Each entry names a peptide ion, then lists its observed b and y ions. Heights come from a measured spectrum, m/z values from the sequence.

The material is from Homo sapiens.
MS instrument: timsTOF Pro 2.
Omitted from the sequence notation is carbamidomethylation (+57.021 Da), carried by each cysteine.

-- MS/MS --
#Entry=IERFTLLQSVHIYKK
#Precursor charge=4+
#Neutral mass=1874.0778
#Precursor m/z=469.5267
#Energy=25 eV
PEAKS
(501.790, 100) (y(8)++)|(324.179, 88) (b(5)++)|(380.721, 88) (b(6)++)|(558.332, 83) (y(9)++)
(614.874, 81) (y(10)++)|(438.271, 71) (y(3))|(647.351, 67) (b(5))|(344.711, 65) (y(5)++)
(688.414, 60) (y(5))|(874.515, 57) (y(7))|(1002.573, 54) (y(8))|(873.519, 40) (b(7))
(760.435, 40) (b(6))|(1115.657, 35) (y(9))

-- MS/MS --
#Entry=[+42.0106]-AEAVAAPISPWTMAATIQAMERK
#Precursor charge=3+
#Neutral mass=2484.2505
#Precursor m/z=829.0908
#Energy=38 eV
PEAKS
(817.413, 100) (y(14)++)|(965.997, 95) (y(17)++)|(1037.035, 91) (y(19)++)|(484.240, 88) (b(5))
(314.135, 86) (b(3))|(860.929, 85) (y(15)++)|(555.277, 62) (b(6))|(413.203, 61) (b(4))
(1047.562, 24) (y(9))|(1001.516, 21) (y(18)++)|(976.524, 20) (y(8))

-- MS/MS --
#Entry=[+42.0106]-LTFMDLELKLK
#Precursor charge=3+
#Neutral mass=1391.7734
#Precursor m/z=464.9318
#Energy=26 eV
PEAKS
(388.292, 100) (y(3))|(501.376, 67) (y(4))|(257.150, 65) (b(2))|(260.197, 54) (y(2))
(404.218, 50) (b(3))|(623.841, 39) (b(10)++)|(892.412, 23) (b(7))|(763.370, 21) (b(6))

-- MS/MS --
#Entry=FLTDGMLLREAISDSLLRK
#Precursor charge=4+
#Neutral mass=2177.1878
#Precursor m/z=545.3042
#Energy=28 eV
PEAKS
(851.488, 100) (y(15)++)|(731.441, 96) (y(6))|(366.224, 79) (y(6)++)|(778.380, 79) (b(7))
(644.373, 79) (y(11)++)|(757.457, 67) (y(13)++)|(466.282, 66) (y(8)++)|(409.740, 65) (y(7)++)
(909.001, 65) (y(16)++)|(416.298, 63) (y(3))|(524.286, 62) (b(9)++)|(1131.637, 57) (y(10))
(818.473, 55) (y(7))|(700.915, 48) (y(12)++)|(959.525, 46) (y(17)++)|(616.414, 39) (y(5))
(566.322, 23) (y(10)++)

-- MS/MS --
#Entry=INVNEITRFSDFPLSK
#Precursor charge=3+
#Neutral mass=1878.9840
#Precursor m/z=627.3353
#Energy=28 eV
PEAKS
(883.957, 100) (y(15)++)|(470.764, 71) (b(8)++)|(720.380, 67) (y(12)++)|(441.246, 61) (b(4))
(655.859, 59) (y(11)++)|(867.446, 57) (b(15)++)|(826.936, 51) (y(14)++)|(599.317, 45) (y(10)++)
(591.350, 36) (y(5))|(570.288, 35) (b(5))|(706.377, 30) (y(6))|(777.402, 29) (y(13)++)
(683.372, 25) (b(6))

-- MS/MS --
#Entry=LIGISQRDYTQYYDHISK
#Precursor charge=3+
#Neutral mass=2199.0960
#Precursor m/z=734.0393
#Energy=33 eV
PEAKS
(987.471, 100) (y(16)++)|(227.175, 93) (b(2))|(234.145, 65) (y(2))|(284.197, 53) (b(3))
(599.315, 52) (y(5))|(719.870, 52) (b(12)++)|(958.961, 52) (y(15)++)|(883.500, 50) (b(8))
(858.902, 49) (y(13)++)|(1027.503, 49) (b(17)++)|(638.338, 46) (b(11)++)|(902.418, 46) (y(14)++)
(858.915, 42) (b(14)++)|(1044.013, 42) (y(17)++)|(983.987, 41) (b(16)++)|(347.229, 35) (y(3))
(925.441, 34) (y(7))|(484.288, 31) (y(4))|(574.309, 31) (b(10)++)|(1275.669, 29) (b(11))
(1147.611, 29) (b(10))|(659.309, 28) (y(10)++)|(523.785, 24) (b(9)++)|(927.444, 21) (b(15)++)
(762.378, 16) (y(6))|(1154.548, 13) (y(9))|(1053.500, 8) (y(8))|(794.873, 4) (y(12)++)

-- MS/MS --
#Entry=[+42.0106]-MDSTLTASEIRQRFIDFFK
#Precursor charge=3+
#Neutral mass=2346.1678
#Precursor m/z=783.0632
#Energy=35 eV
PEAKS
(953.970, 100) (b(16)++)|(289.085, 97) (b(2))|(879.470, 73) (y(14)++)|(1101.038, 73) (b(18)++)
(1087.566, 72) (y(18)++)|(828.946, 54) (y(13)++)|(936.012, 48) (y(15)++)|(294.181, 43) (y(2))
(766.380, 42) (b(13)++)|(685.391, 41) (y(10)++)|(1027.504, 39) (b(17)++)|(749.912, 37) (y(11)++)
(986.536, 36) (y(16)++)|(1030.052, 35) (y(17)++)|(793.428, 32) (y(12)++)|(896.457, 30) (b(15)++)
(691.297, 29) (b(6))|(816.429, 29) (y(6))|(441.250, 28) (y(3))|(376.117, 28) (b(3))
(556.277, 27) (y(4))|(669.361, 24) (y(5))|(762.334, 23) (b(7))|(1247.594, 20) (b(11))
(972.530, 18) (y(7))|(477.165, 16) (b(4))|(590.249, 13) (b(5))

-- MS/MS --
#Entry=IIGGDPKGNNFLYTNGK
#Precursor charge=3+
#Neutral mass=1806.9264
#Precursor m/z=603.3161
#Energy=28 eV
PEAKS
(791.386, 100) (y(15)++)|(676.852, 54) (y(12)++)|(695.362, 19) (b(13)++)|(227.175, 16) (b(2))
(847.928, 14) (y(16)++)|(762.876, 10) (y(14)++)|(613.830, 10) (b(12)++)|(456.245, 10) (b(5))
(557.288, 10) (b(11)++)|(695.372, 9) (y(6))|(284.197, 9) (b(3))|(582.288, 9) (y(5))
(842.441, 8) (y(7))|(966.500, 8) (b(10))|(681.393, 7) (b(7))|(1070.526, 6) (y(9))
(1127.548, 5) (y(10))|(421.724, 5) (y(7)++)|(1113.569, 4) (b(11))|(419.225, 4) (y(4))
(956.484, 3) (y(8))

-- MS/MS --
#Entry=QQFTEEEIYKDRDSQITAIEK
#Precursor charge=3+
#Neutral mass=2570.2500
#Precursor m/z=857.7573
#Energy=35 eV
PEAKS
(1158.074, 100) (y(19)++)|(1084.540, 75) (y(18)++)|(1168.516, 48) (b(9))|(1213.079, 42) (b(20)++)
(674.408, 37) (y(6))|(840.452, 31) (y(14)++)|(889.499, 27) (y(8))